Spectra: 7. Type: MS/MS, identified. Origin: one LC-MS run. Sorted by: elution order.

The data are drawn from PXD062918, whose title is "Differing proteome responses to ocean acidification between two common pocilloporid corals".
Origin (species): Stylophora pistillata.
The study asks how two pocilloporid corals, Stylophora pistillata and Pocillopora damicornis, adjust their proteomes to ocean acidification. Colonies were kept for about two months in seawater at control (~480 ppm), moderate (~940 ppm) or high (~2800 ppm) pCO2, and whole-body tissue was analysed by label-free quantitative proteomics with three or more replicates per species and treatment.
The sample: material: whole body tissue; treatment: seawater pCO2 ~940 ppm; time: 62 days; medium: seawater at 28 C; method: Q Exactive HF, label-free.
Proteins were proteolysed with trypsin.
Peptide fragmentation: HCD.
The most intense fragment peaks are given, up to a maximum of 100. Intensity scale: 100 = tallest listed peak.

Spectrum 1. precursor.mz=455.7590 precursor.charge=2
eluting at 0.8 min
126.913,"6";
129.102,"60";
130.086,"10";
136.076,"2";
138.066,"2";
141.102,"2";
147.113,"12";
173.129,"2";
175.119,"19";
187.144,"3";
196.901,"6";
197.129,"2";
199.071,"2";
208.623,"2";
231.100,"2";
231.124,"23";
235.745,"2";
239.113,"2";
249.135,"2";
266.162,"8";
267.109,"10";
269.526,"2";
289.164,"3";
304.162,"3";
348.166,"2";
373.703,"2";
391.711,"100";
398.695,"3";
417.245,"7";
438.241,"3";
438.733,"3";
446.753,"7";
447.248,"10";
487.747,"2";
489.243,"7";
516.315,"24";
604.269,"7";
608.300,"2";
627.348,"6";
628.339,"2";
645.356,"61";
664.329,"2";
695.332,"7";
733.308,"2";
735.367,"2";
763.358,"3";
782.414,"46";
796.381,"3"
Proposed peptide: KHEVLER (confidence 99%)
Theoretical neutral mass: 909.5032 Da; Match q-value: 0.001; From protein: Spectrin alpha chain, non-erythrocytic 1 (Sptan1, A0A2B4S4N9); Observed mass: 909.503 Da; Residues the ladder does not order: none
Fragment assignments:
175.119 → y(1)
239.113 → int. HE-28
249.135 → b(2)-17
266.162 → b(2)
267.109 → int. HE
304.162 → y(2)
391.711 → y(6)^2
417.245 → y(3)
446.753 → parent-18^2
447.248 → parent-17^2
516.315 → y(4)
627.348 → y(5)-18
645.356 → y(5)
782.414 → y(6)

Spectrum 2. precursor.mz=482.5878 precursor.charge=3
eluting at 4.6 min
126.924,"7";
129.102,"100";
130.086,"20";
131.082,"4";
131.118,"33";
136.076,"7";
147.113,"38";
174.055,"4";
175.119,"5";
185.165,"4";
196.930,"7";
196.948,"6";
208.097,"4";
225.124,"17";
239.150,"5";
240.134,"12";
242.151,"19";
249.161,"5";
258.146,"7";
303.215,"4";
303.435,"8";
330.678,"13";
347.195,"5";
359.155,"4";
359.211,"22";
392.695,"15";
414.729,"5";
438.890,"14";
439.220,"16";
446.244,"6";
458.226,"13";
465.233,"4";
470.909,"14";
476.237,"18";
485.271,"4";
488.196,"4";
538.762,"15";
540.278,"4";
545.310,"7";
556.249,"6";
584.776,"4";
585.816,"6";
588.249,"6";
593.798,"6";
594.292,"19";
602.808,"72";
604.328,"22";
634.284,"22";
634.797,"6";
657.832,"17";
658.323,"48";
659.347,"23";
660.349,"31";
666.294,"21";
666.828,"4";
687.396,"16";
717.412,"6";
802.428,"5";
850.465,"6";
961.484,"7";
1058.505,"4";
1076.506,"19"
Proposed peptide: LQKDDELKEAEK (confidence 99%)
Theoretical neutral mass: 1444.7409 Da; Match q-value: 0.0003; From protein: phosphoenolpyruvate mutase (3, A0A2B4SAQ4); Observed mass: 1444.742 Da; Residues the ladder does not order: D5-E6, A10-E11
Fragment assignments:
129.102 → y(1)-18
130.086 → y(1)-17
147.113 → y(1)
225.124 → b(2)-17
242.151 → b(2)
258.146 → y(2)-18
347.195 → y(3)
359.155 → int. KDD
359.211 → y(6)^2
414.729 → y(7)-18^2
458.226 → y(4)-18
476.237 → y(4)
485.271 → b(4)
488.196 → int. KDDE
538.762 → y(9)^2
593.798 → y(10)-18^2
594.292 → y(10)-17^2
602.808 → y(10)^2
604.328 → y(5)
657.832 → y(11)-18^2
658.323 → y(11)-17^2
666.828 → y(11)^2
717.412 → y(6)
961.484 → y(8)
1058.505 → y(9)-18
1076.506 → y(9)

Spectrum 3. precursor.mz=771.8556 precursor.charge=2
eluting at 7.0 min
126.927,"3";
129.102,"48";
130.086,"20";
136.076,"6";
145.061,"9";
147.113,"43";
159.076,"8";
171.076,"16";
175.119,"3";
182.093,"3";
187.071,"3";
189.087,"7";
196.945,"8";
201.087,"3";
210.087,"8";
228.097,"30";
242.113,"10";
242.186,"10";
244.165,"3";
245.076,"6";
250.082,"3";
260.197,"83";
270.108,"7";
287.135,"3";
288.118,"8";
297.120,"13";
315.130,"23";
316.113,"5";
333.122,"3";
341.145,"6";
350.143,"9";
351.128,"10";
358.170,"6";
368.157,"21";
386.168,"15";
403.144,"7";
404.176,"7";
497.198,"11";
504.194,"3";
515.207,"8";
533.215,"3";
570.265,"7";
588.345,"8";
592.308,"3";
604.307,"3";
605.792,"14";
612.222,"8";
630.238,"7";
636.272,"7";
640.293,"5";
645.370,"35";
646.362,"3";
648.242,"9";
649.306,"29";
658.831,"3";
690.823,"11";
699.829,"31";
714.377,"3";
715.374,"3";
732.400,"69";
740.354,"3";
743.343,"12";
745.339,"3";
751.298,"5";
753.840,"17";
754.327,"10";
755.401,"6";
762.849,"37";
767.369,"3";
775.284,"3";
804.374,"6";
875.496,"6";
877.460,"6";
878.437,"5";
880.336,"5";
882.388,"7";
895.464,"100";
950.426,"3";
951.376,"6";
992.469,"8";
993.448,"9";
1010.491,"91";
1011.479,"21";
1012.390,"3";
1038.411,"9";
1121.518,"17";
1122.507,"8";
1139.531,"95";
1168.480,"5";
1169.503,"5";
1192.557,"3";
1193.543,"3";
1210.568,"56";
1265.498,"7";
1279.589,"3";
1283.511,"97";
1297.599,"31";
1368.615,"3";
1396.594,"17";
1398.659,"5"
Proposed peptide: GSTSAEDYSGGRDIK (confidence 99%)
Theoretical neutral mass: 1541.6958 Da; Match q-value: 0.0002; From protein: protein disulfide-isomerase (PDIL2-1, A0A2B4T1J6); Observed mass: 1541.697 Da; Residues the ladder does not order: none
Fragment assignments:
129.102 → y(1)-18
130.086 → y(1)-17
136.076 → imm. Y
145.061 → b(2)
147.113 → y(1)
159.076 → int. SA
171.076 → int. ST-18
189.087 → int. ST
201.087 → int. AE
228.097 → b(3)-18
242.186 → y(2)-18
245.076 → int. ED
260.197 → y(2)
270.108 → int. SAE-18
288.118 → int. SAE
315.130 → b(4)-18
316.113 → int. AED
386.168 → b(5)-18
403.144 → int. SAED
404.176 → b(5)
515.207 → b(6)-18
533.215 → b(6)
570.265 → y(10)^2
588.345 → y(5)
605.792 → y(11)^2
630.238 → b(7)-18
640.293 → y(12)-18^2
645.370 → y(6)
648.242 → b(7)
649.306 → y(12)^2
690.823 → y(13)-18^2
699.829 → y(13)^2
715.374 → y(7)-17
732.400 → y(7)
743.343 → y(14)^2
762.849 → parent-18^2
877.460 → y(8)-18
878.437 → y(8)-17
880.336 → b(9)-18
895.464 → y(8)
992.469 → y(9)-18
1010.491 → y(9)
1012.390 → b(11)
1121.518 → y(10)-18
1122.507 → y(10)-17
1139.531 → y(10)
1168.480 → b(12)
1192.557 → y(11)-18
1193.543 → y(11)-17
1210.568 → y(11)
1265.498 → b(13)-18
1279.589 → y(12)-18
1283.511 → b(13)
1297.599 → y(12)
1396.594 → b(14)
1398.659 → y(13)

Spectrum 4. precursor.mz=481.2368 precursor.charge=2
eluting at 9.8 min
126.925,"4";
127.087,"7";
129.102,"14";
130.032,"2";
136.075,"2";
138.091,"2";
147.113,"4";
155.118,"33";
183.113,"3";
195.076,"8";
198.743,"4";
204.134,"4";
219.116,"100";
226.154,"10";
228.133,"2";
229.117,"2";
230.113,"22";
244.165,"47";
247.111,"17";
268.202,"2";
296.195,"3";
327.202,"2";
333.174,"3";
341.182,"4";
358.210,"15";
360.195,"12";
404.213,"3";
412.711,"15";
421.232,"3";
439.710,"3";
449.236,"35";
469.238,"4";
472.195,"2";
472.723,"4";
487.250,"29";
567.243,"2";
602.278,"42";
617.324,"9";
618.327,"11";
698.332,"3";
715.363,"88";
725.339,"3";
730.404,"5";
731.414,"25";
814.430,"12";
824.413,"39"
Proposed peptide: M[Oxidation]VLDENPK (confidence 99%)
Theoretical neutral mass: 960.4586 Da; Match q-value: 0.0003; From protein: Catalase (Cat, A0A2B4SU65); Observed mass: 960.459 Da; Residues the ladder does not order: none
Fragment assignments:
129.102 → y(1)-18
147.113 → y(1)
183.113 → b(2)-64
219.116 → a(2)
226.154 → y(2)-18
229.117 → int. LD
244.165 → y(2)
247.111 → b(2)
296.195 → b(3)-64
341.182 → y(3)-17
358.210 → y(3)
360.195 → b(3)
449.236 → parent-64^2
469.238 → y(4)-18
472.723 → parent-17^2
487.250 → y(4)
602.278 → y(5)
698.332 → y(6)-17
715.363 → y(6)
814.430 → y(7)

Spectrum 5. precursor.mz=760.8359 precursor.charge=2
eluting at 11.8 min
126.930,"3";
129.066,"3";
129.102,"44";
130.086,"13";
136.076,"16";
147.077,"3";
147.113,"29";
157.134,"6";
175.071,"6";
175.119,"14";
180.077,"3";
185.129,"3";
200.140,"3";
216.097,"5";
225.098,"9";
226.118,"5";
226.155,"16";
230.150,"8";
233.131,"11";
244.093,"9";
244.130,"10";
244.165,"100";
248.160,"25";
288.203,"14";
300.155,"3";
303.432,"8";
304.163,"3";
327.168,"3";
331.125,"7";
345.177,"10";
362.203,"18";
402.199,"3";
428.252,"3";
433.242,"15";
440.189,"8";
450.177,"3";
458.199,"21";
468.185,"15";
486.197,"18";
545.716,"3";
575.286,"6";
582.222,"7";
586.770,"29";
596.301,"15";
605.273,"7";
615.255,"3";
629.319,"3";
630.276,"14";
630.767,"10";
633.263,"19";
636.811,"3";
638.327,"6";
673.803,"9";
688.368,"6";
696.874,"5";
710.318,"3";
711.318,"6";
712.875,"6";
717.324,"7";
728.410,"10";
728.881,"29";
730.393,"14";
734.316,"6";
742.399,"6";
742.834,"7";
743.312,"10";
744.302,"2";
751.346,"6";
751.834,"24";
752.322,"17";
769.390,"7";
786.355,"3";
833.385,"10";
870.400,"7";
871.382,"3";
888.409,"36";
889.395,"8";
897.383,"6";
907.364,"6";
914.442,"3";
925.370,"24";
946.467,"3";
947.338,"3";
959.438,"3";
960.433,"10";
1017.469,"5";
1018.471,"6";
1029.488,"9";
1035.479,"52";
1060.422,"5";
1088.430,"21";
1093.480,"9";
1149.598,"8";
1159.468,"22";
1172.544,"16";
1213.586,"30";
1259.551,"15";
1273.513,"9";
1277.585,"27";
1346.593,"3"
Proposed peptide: SSSSHFEYYANTK (confidence 99%)
Theoretical neutral mass: 1519.6579 Da; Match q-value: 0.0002; From protein: Toxin AvTX-60A (Av60A, A0A2B4SVW2); Observed mass: 1519.657 Da; Residues the ladder does not order: E7-Y8
Fragment assignments:
129.102 → y(1)-18
130.086 → y(1)-17
136.076 → imm. Y
147.077 → a(2)
147.113 → y(1)
175.071 → b(2)
216.097 → int. NT
225.098 → int. SH
230.150 → y(2)-18
244.093 → b(3)-18
248.160 → y(2)
331.125 → b(4)-18
345.177 → y(3)-17
362.203 → y(3)
433.242 → y(4)
458.199 → a(5)
468.185 → b(5)-18
486.197 → b(5)
586.770 → y(9)^2
596.301 → y(5)
615.255 → b(6)-18
633.263 → b(6)
673.803 → y(11)^2
717.324 → y(12)^2
744.302 → b(7)-18
751.834 → parent-18^2
752.322 → parent-17^2
870.400 → y(7)-18
871.382 → y(7)-17
888.409 → y(7)
907.364 → b(8)-18
925.370 → b(8)
1017.469 → y(8)-18
1018.471 → y(8)-18+i
1035.479 → y(8)
1088.430 → b(9)
1159.468 → b(10)
1172.544 → y(9)
1273.513 → b(11)
1346.593 → y(11)

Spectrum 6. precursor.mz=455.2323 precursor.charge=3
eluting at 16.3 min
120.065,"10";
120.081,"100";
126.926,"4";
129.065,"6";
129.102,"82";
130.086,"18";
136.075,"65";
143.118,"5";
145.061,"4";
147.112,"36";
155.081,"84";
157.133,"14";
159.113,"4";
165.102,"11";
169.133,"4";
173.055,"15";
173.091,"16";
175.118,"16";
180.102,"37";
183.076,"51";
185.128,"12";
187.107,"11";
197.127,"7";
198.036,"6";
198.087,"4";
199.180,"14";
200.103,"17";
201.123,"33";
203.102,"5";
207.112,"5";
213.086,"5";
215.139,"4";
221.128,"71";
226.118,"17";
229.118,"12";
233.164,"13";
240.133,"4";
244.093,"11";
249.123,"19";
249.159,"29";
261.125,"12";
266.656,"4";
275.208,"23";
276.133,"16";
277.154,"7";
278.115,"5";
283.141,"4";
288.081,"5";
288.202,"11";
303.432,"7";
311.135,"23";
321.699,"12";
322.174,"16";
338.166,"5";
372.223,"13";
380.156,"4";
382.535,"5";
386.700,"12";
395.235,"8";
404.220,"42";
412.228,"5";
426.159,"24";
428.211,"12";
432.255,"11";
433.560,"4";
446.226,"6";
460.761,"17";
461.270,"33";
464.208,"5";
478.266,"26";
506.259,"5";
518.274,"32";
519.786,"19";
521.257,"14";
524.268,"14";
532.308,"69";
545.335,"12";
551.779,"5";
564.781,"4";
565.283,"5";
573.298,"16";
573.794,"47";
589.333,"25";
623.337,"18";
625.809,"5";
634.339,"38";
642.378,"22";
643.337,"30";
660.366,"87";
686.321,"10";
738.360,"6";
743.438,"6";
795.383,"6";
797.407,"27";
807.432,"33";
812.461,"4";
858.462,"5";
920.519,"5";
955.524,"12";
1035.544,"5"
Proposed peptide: EAQDLFQAGEKK (confidence 99%)
Theoretical neutral mass: 1362.6779 Da; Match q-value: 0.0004; From protein: Annexin (ANXA7, A0A2B4SSD9); Observed mass: 1362.675 Da; Residues the ladder does not order: E1-Q3, G9-E10
Fragment assignments:
120.081 → imm. F
129.102 → y(1)-18
130.086 → y(1)-17
147.112 → y(1)
173.091 → a(2)
183.076 → b(2)-18
266.656 → y(5)^2
275.208 → y(2)
311.135 → b(3)-18
322.174 → y(6)-17^2
404.220 → y(7)^2
426.159 → b(4)-18
428.211 → int. AQDL
460.761 → y(8)^2
461.270 → y(4)
518.274 → y(9)^2
532.308 → y(5)
573.298 → y(10)-18^2
573.794 → y(10)-17^2
643.337 → y(6)-17
660.366 → y(6)
807.432 → y(7)
920.519 → y(8)
1035.544 → y(9)

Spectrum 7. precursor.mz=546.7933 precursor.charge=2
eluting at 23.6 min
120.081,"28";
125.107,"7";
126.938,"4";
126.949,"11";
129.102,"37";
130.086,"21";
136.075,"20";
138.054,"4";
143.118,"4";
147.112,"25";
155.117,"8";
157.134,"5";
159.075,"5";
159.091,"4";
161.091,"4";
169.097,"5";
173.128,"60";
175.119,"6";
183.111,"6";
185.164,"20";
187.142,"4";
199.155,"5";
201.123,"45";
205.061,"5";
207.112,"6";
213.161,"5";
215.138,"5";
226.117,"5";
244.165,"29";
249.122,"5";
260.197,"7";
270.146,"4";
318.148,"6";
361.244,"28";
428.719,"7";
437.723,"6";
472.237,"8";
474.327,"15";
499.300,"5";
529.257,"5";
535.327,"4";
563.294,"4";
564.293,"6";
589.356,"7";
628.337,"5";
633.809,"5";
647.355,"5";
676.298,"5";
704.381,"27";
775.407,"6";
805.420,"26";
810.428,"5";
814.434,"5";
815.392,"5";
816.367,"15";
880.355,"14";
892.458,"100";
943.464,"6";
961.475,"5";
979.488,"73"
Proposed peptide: LSSTDDITIK (confidence 99%)
Theoretical neutral mass: 1091.5710 Da; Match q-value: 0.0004; From protein: PB1 domain-containing protein (AWC38_SpisGene994, A0A2B4T0A4); Observed mass: 1091.572 Da; Residues the ladder does not order: none
Fragment assignments:
129.102 → y(1)-18
130.086 → y(1)-17
147.112 → y(1)
173.128 → a(2)
183.111 → b(2)-18
187.142 → int. IT-28
201.123 → b(2)
215.138 → int. IT
260.197 → y(2)
270.146 → b(3)-18
361.244 → y(3)
437.723 → y(8)-18^2
474.327 → y(4)
589.356 → y(5)
704.381 → y(6)
805.420 → y(7)
892.458 → y(8)
961.475 → y(9)-18
979.488 → y(9)